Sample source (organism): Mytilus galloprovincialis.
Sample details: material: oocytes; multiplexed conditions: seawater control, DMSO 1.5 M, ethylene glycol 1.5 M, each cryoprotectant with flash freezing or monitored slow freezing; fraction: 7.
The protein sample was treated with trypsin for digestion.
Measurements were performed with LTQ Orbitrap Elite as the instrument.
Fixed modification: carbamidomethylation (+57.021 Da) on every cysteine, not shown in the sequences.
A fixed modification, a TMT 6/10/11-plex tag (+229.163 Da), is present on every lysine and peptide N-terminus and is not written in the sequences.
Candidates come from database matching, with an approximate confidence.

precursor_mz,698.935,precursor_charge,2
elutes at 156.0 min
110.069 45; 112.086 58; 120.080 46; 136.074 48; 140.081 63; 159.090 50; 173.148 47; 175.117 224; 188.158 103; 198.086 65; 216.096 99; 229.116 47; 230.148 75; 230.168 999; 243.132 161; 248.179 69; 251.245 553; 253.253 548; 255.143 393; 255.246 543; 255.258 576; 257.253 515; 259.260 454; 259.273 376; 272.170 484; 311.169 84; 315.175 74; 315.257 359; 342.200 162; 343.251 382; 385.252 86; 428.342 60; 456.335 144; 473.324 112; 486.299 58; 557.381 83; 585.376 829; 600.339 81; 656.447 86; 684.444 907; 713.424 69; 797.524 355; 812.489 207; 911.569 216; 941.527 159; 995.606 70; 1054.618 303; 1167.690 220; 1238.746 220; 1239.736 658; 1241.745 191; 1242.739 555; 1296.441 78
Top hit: ILEVINTIPR (prob. 99%)
Modifications: only the fixed ones | Calculated mass: 1395.8652 Da | Explained intensity: 53% | Protein match: C-type lectin domain-containing protein (MGAL_10B088056, A0A8B6CS95) | Protein's organism: Mytilus galloprovincialis | Observed mass: 1395.855 Da
Annotation: y1 (175.117), y2 (272.170), y3 (385.252), y4 (486.299), y5 (600.339), y6 (713.424), y7 (812.489), y8 (941.527), y9 (1054.618), b1 (343.251), b2 (456.335), b3 (585.376), b4 (684.444), b5 (797.524), b6 (911.569), y2-NH3 (255.143), a1 (315.257), a2 (428.342), a3 (557.381), a4 (656.447), int NT-H2O (198.086), int NT (216.096), int EV (229.116), int LE (243.132), int LEV (342.200), immonium R-NH3 (112.086), cleaved tag (230.168)